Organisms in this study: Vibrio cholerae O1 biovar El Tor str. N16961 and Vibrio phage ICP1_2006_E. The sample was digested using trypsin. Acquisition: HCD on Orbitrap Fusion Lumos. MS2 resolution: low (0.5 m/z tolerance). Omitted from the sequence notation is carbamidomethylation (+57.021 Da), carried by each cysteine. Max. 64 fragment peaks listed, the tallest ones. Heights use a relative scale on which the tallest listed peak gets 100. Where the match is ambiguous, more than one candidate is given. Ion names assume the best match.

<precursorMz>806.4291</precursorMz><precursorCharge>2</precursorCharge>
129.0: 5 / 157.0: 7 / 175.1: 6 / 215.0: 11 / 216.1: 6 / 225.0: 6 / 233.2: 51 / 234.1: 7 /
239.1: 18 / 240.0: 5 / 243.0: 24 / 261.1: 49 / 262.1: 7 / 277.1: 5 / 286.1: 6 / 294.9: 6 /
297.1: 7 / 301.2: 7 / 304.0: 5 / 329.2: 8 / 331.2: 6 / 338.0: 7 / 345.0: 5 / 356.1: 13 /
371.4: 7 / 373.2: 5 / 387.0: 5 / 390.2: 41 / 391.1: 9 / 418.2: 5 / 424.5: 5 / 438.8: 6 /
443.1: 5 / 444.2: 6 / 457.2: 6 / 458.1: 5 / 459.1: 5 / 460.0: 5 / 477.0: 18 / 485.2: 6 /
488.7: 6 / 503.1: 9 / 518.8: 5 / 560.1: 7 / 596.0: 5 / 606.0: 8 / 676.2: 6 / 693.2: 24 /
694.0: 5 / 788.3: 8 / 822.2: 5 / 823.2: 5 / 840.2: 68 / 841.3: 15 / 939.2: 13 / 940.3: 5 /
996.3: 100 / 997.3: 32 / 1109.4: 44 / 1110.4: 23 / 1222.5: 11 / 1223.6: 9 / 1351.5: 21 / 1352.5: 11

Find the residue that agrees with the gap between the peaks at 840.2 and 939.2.
The observed gap, 99.0, agrees with the residue mass of valine (V), 99.1.

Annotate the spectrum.
mz,ion
175.1,y1 +R
477.0,y4 +SNT
606.0,y5 +E
693.2,y6 +S
840.2,y7 +F
939.2,y8 +V
996.3,y9 +G
1109.4,y10 +L
1351.5,y12 +EL
261.1,b2 +FL
503.1,b4 +EL
157.0,y1-H2O
459.1,y4-H2O
822.2,y7-H2O
243.0,b2-H2O
485.2,b4-H2O
233.2,a2
390.2,y3 or b3
1222.5,y11 or b11
694.0,y6 M+1
841.3,y7 M+1
940.3,y8 M+1
997.3,y9 M+1
1110.4,y10 M+1
1352.5,y12 M+1

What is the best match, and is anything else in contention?
FLELLGVFSESNTR
Conf.: 0.98

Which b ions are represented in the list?
b2 and b4.